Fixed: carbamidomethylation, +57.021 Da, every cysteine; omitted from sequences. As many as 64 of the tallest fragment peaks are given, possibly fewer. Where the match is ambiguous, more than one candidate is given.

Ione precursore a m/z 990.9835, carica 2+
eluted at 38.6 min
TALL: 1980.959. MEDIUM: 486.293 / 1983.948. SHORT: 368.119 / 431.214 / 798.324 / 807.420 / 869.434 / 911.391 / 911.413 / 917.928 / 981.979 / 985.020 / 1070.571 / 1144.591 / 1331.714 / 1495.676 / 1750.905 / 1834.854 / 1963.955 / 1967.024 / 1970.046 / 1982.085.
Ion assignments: {"y4": 486.293, "y9": 1070.571, "y13++": 807.420, "y14 +H": 1750.905, "b3 +DDH": 368.119, "b6 +PWF": 798.324, "b7 +I": 911.413, "b12": 1495.676, "b15 +PEL": 1834.854, "b15++": 917.928, "precursor-H2O++": 981.979, "precursor": 1980.959}
Matches:
1. DDHPWFIGVQYHPELK | probable, 90%
Modified residues: none; Elemental formula: C94H129N23O25; Matched intensity: 81%; Taxon: Caulobacter vibrioides; Residues whose order the peaks leave open: P4-F6, G8-H12, P13-L15

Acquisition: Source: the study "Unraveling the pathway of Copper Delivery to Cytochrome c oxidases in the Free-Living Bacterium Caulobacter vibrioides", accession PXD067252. Species sampled: Caulobacter vibrioides NA1000. Sample conditions: strain: NA1000; material: whole cells. Proteins were cut into peptides with trypsin. MS instrument: timsTOF Pro.